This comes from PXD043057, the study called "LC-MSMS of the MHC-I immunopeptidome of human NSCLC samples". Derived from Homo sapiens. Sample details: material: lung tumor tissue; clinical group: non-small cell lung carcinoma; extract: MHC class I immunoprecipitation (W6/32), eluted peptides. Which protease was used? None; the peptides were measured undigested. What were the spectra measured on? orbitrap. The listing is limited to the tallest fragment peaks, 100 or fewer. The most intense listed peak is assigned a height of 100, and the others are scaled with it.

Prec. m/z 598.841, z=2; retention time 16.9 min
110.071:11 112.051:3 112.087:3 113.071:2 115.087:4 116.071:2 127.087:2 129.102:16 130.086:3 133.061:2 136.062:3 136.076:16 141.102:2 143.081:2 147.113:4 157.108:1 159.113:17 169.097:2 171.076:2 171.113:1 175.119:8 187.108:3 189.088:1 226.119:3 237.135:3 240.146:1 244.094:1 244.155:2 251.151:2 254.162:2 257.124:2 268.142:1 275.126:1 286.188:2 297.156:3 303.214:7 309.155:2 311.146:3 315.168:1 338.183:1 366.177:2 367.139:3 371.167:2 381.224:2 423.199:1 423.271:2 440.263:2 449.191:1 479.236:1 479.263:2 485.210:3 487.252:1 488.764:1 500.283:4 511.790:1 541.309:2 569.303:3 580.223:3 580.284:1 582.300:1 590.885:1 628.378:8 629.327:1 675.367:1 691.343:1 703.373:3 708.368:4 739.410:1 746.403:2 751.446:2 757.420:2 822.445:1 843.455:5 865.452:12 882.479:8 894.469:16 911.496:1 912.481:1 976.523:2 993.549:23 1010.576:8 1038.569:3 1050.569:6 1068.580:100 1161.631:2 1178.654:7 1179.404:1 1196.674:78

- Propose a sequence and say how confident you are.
  SVPREPIDRK (prob. 0.99)

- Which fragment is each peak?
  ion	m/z
y1+ +K	147.113
y2+ +R	303.214
y5+ +PID	628.378
y6+ +E	757.420
y8+ +PR	1010.576
b2+ +SV	187.108
b4+ +PR	440.263
b5+ +E	569.303
b8+ +PID	894.469
b9+ +R	1050.569
y1-H2O+	129.102
y1-NH3+	130.086
y2-NH3+	286.188
y6-H2O+	739.410
y8-NH3+	993.549
b2-H2O+	169.097
a2+	159.113
a5+	541.309
prec+	1196.674
internal PREPID	708.368
imm. R-NH3	112.087

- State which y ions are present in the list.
  y1, y2, y5, y6 and y8.